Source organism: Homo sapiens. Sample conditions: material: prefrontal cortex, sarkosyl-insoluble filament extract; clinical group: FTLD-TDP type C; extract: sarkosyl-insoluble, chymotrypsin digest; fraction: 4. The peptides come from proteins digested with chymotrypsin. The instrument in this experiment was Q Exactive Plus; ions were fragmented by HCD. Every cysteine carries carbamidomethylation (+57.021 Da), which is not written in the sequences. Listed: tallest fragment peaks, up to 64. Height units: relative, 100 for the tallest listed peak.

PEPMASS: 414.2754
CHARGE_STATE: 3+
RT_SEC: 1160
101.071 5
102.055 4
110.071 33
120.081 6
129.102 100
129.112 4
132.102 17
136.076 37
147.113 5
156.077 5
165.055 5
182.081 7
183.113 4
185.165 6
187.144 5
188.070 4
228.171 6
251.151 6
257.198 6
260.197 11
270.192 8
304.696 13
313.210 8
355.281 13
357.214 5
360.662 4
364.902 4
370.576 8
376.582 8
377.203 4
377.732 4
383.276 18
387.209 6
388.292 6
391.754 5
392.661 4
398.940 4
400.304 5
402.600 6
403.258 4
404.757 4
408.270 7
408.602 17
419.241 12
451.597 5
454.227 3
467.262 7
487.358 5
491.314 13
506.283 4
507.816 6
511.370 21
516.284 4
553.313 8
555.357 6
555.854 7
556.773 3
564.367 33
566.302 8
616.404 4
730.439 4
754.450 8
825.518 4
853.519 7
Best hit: RIIKNEVKKL (prob. 99%)
Mods: none | Theoretical neutral mass: 1239.8027 Da | Precursor mass error: +1.4 ppm | Bonds covered: 8 of 9 | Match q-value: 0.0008 | Precursor neutral mass: 1239.804 Da | Termini: one end was not made by the enzyme
Peak labels: b4 (511.370), b3 (383.276), precursor-17^3 (408.602), y1 (132.102), b5-17^2 (304.696), a3 (355.281), b8^2 (491.314), y2 (260.197), b6 (754.450), b2 (270.192), b5^2 (313.210), b9^2 iso1 (555.854), b7 (853.519), precursor-18^3 (408.270), b9^2 (555.357), y3 (388.292), y4 (487.358), y6-17^2 (357.214), imm E (102.055), b6^2 (377.732), y6 (730.439), y5 (616.404), a1 (129.112)